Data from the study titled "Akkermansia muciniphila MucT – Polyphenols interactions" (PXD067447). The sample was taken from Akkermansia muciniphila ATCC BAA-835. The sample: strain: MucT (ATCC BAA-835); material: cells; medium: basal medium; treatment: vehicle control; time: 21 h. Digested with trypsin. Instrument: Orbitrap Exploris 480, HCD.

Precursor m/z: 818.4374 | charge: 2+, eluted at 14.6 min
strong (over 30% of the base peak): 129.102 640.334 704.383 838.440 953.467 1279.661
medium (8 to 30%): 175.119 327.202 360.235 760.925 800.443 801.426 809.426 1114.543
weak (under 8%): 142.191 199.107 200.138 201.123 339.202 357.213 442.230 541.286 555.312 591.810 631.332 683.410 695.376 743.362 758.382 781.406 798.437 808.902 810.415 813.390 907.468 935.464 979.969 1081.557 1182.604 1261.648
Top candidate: DLKPTKN(deam)GQTYTIR (0.99)
Mods: deamidation on N7 | Molecular formula: C71H118N20O24 | Precursor mass error: -1.6 ppm | Matched intensity: 66% | Bonds covered: 8 of 13 | Species: Akkermansia muciniphila
Fragment annotation: y11 (1279.661), y11 2+ (640.334), y8 (953.467), y7 (838.440), y12 2+ (704.383), y13 2+ (760.925), prec-H2O 2+ (809.426), y1 (175.119), internal-KPT (327.202), b7 (798.437), y9 (1081.557), b6 (683.410), y10 (1182.604), a2 (201.123), y11-H2O 2+ (631.332), y9 2+ (541.286), y11-H2O (1261.648), y10 2+ (591.810), b3 (357.213), b3-H2O (339.202), y12-H2O 2+ (695.376), internal-PTKN(deam) (442.230), y8-H2O (935.464), b5 (555.312), internal-PT (199.107)